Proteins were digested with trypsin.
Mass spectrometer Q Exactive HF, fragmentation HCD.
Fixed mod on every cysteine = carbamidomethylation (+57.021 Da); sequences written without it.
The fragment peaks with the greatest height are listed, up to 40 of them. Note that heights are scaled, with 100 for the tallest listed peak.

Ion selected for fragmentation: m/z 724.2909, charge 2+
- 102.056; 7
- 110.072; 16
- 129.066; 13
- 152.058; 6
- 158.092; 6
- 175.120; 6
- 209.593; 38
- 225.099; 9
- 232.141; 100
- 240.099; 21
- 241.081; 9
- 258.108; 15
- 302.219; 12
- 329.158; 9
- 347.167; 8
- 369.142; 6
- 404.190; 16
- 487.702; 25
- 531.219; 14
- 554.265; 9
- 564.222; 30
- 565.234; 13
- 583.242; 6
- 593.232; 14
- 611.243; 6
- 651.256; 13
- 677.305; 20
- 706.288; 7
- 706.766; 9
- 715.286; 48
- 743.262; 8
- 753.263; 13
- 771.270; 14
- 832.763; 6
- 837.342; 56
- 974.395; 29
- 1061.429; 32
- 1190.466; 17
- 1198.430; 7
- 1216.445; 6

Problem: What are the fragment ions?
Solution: 102.056 is a1 | 110.072 is imm. H | 158.092 is y1-NH3 | 175.120 is y1 | 225.099 is internal SH | 232.141 is y2 | 240.099 is b2-H2O | 241.081 is b2-NH3 | 258.108 is b2 | 329.158 is y3-H2O | 347.167 is y3 | 369.142 is b3-H2O | 404.190 is y4 | 487.702 is y8++ | 531.219 is y9++ | 564.222 is y5 | 593.232 is b5-H2O | 611.243 is b5 | 651.256 is y11-NH3++ | 677.305 is y6 | 715.286 is parent-H2O++ | 753.263 is b6-H2O | 771.270 is b6 | 837.342 is y7 | 974.395 is y8 | 1061.429 is y9 | 1190.466 is y10 | 1198.430 is b10-H2O | 1216.445 is b10

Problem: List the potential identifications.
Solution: EQESHCICGN(deam)GR [99%]

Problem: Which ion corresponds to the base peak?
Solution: Identity of m/z 232.141: y2 - the last 2 residues (GR), charge 1+.

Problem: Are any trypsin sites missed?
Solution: None.

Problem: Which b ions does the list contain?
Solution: b2, b5, b6 and b10.